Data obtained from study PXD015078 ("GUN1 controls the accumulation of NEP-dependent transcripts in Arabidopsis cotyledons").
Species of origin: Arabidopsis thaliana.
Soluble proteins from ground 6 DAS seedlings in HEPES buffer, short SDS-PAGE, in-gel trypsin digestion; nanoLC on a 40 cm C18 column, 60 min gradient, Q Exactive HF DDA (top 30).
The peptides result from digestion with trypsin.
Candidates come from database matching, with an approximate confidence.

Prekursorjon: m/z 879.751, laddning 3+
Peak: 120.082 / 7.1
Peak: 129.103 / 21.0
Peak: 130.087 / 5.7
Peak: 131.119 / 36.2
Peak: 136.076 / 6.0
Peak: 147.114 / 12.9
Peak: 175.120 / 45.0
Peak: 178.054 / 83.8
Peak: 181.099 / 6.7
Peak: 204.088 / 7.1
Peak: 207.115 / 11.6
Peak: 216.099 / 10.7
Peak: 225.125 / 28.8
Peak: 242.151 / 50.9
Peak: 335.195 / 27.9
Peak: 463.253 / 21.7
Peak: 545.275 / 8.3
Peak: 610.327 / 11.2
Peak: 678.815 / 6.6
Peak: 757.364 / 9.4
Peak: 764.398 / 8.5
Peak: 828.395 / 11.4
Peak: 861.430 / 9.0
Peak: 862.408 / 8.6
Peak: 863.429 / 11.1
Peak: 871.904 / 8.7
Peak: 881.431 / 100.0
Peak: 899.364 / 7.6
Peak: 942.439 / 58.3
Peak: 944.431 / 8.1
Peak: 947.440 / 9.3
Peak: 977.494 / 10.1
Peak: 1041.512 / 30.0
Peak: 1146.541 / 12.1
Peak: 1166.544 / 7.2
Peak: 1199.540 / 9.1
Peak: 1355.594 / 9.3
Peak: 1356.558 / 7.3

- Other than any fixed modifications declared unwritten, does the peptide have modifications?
  Yes (oxidation on M18).

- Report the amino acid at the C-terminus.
  K = lysine.

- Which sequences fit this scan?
  LQSQISSHTEENNQVNAM(+15.99)FQSTK - 0.99

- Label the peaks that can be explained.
  147.114: y1, 335.195: y3, 463.253: y4, 610.327: y5, 757.364: y6, 828.395: y7, 942.439: y8, 1041.512: y9, 947.440: y16 2+, 242.151: b2, 129.103: y1-H2O, 130.087: y1-NH3, 764.398: y7-CH4SO, 1146.541: y20-NH3 2+, 225.125: b2-NH3, 863.429: b8-H2O, 216.099: int(QS), 120.082: immonium F

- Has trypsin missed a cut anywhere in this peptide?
  The peptide contains none.

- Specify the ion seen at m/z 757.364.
  That peak, m/z 757.364, is y6: the last 6 residues (MFQSTK), charge 1+.

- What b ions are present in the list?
  b2.